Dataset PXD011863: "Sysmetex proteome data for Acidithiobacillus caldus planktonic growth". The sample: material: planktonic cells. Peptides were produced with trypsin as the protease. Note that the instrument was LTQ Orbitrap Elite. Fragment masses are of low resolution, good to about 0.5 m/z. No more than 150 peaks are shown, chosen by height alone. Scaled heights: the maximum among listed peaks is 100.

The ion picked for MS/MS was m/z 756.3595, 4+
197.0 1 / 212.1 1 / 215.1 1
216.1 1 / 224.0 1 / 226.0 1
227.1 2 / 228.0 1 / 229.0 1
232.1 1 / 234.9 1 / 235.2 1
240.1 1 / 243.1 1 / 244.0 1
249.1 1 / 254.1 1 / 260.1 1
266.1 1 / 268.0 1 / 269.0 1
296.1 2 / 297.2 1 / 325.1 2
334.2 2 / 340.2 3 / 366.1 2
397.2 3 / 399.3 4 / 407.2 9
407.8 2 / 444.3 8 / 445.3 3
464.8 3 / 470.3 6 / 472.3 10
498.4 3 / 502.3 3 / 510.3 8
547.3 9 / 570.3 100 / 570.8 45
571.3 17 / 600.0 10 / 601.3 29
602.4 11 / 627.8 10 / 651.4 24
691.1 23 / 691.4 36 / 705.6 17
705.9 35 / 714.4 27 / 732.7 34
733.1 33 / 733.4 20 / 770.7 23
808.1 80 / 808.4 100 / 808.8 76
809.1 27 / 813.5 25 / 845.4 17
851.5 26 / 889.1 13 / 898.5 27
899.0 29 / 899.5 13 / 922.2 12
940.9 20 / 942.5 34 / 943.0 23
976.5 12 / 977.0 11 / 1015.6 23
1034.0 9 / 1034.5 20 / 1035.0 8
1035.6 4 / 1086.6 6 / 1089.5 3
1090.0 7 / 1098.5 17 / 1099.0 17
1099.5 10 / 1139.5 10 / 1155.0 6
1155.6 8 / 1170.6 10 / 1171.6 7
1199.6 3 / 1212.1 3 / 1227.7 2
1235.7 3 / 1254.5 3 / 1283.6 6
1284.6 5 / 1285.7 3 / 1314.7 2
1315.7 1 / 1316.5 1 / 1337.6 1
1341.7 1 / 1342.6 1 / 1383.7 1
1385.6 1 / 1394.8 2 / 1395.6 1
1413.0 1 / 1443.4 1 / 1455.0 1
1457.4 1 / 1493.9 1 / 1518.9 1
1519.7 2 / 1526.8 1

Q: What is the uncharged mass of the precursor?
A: 3021.409 Da, which is the difference m/z − 1.00728 multiplied by 4.

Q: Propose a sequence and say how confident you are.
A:
#1 FGGPLEIIEDGVSGFHIDPNDHEATAER (firm, 99%)

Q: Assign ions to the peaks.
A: y7^2+ 407.2, a5 444.3, y8^2+ 464.8, b5 472.3, y5 547.3, y15^3+ or y10^2+ 570.3, b6 601.3, b6 isotope 602.4, y11^2+ 627.8, y18^3+ 651.4, b7 714.4, y20^3+ 732.7, y21^3+ 770.7, y22^3+ 808.4, y7 813.5, y23^3+ 851.5, y24^3+ 889.1, y16^2+ 898.5, b18^2+ 942.5, y18^2+ 976.5, y19^2+ 1034.0, y20-18^2+ 1089.5, y20^2+ 1098.5, y10 1139.5, y21^2+ 1155.0, a12 1199.6, b12 1227.7, y11 1254.5

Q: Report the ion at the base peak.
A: m/z 808.4 is due to y22^3+, that is, the last 22 residues (IIEDGVSGFHIDPNDHEATAER), charge 3+.

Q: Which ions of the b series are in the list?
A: b5, b6, b7, b12 and b18.